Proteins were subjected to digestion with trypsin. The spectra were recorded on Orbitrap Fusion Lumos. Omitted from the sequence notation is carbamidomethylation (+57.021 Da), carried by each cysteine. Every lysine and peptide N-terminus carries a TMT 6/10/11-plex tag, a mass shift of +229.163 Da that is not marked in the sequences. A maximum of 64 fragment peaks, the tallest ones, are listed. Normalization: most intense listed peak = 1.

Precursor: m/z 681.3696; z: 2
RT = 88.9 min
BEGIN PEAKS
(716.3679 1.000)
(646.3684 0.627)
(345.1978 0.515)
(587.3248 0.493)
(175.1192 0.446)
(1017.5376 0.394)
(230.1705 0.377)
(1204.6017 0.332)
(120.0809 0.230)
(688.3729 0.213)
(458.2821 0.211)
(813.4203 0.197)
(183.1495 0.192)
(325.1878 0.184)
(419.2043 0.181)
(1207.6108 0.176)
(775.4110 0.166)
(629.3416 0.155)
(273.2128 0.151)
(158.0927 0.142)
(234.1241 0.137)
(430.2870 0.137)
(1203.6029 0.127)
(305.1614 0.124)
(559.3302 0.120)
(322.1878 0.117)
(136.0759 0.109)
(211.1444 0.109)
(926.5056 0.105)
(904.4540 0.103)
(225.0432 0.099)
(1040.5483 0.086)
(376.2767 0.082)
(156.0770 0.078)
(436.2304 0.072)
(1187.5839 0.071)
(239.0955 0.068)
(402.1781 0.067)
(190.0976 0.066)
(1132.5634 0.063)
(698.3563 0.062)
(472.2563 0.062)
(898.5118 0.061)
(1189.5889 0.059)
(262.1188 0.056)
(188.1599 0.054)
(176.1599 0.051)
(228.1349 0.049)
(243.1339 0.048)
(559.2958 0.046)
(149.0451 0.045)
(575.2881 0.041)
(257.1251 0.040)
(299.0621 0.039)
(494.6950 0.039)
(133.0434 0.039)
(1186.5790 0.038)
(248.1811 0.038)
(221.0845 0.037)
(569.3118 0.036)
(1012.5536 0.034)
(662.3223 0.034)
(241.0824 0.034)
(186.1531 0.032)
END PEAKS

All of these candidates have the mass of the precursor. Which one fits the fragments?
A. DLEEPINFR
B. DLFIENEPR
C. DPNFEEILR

It's A: DLEEPINFR. b and y ion matches: 14 for A, 5 for B and 3 for C.

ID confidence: 0.99
Fragment ions:
175.1192  y1
322.1878  y2
436.2304  y3
646.3684  y5
775.4110  y6
904.4540  y7
1017.5376  y8
345.1978  b1
458.2821  b2
587.3248  b3
716.3679  b4
813.4203  b5
926.5056  b6
1040.5483  b7
158.0927  y1-NH3
305.1614  y2-NH3
419.2043  y3-NH3
629.3416  y5-NH3
569.3118  b3-H2O
698.3563  b4-H2O
430.2870  a2
559.3302  a3
688.3729  a4
898.5118  a6
1012.5536  a7
183.1495  internal PI-CO
211.1444  internal PI
228.1349  internal IN
234.1241  internal NF-CO
243.1339  internal LE
262.1188  internal NF
325.1878  internal PIN
472.2563  internal PINF
120.0809  imm. F
230.1705  cleaved tag